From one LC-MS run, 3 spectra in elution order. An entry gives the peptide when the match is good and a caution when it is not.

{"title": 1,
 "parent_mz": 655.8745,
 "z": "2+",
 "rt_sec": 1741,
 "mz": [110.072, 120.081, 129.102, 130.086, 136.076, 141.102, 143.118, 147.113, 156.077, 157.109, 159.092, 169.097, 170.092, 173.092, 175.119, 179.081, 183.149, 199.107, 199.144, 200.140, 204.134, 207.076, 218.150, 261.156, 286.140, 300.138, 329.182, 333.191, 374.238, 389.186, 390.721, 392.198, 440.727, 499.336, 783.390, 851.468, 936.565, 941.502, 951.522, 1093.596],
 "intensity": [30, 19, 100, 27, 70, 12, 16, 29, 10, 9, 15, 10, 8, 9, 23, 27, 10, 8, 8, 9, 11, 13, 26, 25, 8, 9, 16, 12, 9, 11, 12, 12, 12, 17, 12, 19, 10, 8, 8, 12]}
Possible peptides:
1. [+57.0215]-RQPILDAIEAK [less likely, 30%]
2. RQPILD[+57.0215]AIEAK [less likely, 10%]
Peak labels (first sequence):
- 147.113: y1
- 218.150: y2
- 390.721: b6++
- 851.468: b7
- 1093.596: b9
- 129.102: y1-H2O
- 130.086: y1-NH3
- 200.140: y2-H2O
- 329.182: y3-H2O

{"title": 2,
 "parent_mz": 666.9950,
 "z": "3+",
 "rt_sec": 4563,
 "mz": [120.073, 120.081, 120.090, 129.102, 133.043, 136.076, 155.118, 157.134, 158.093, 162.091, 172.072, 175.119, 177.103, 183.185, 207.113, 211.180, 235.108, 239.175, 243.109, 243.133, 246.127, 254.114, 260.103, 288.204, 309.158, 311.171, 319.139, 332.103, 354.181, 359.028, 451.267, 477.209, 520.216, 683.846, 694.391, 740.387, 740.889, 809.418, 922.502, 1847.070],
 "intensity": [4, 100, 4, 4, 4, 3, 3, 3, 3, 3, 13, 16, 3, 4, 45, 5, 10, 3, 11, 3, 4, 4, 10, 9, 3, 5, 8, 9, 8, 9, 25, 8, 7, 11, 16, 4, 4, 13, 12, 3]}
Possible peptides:
1. [+43.0058]-SFGNALGNC[+57.0215]ILDKDYLR [highly likely, 85%]
Species: Homo sapiens
Peak labels:
- 175.119: y1
- 288.204: y2
- 451.267: y3
- 694.391: y5
- 809.418: y6
- 922.502: y7
- 683.846: y11++
- 740.387: y12++
- 520.216: b5
- 158.093: y1-NH3
- 260.103: b2-H2O
- 172.072: int GN
- 243.109: int GNA
- 319.139: int FGN
- 332.103: int GNC[+57.0215]
- 120.081: immonium F
- 133.043: immonium C(cam)
- 136.076: immonium Y
- 740.889: y12++ 13C

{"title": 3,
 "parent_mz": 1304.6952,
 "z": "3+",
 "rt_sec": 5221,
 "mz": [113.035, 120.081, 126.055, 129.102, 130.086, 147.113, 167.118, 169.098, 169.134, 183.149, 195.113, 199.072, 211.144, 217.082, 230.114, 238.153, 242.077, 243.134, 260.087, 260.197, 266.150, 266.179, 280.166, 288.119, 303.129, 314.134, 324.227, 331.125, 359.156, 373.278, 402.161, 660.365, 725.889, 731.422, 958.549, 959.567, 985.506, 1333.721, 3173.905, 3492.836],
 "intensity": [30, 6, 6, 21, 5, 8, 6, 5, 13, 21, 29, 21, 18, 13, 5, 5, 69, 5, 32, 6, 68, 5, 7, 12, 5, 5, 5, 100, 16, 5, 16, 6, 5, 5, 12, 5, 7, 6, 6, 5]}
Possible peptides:
1. [+43.0058]-SEAAPPAPPVTHSTPVTVSEPLLEKDFLAGVTQELIK [about even, 40%]
Peak labels:
- 147.113: y1
- 260.197: y2
- 373.278: y3
- 731.422: y6
- 958.549: y9
- 1333.721: y12
- 260.087: b2
- 331.125: b3
- 402.161: b4
- 129.102: y1-H2O
- 130.086: y1-NH3
- 3492.836: y33-H2O
- 242.077: b2-H2O
- 303.129: a3
- 167.118: int PP-CO
- 169.098: int AP
- 183.149: int PL-CO
- 195.113: int PP
- 199.072: int SE-H2O
- 211.144: int PL
- 217.082: int SE
- 230.114: int TQ
- 243.134: int LE
- 266.150: int APP
- 314.134: int SEP
- 324.227: int PLL
- 359.156: int TQE
- 120.081: immonium F

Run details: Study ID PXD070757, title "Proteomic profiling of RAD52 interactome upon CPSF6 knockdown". The analysed material came from Homo sapiens. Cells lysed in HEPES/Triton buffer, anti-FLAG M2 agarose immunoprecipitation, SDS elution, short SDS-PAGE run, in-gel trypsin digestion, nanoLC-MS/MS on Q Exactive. Recorded for this sample: strain: HEK293T; material: cells; genotype: control shRNA; treatment: RAD52-FLAG bait; extract: anti-FLAG immunoprecipitation. Enzymatic digestion was performed using trypsin. Acquired on Q Exactive with HCD.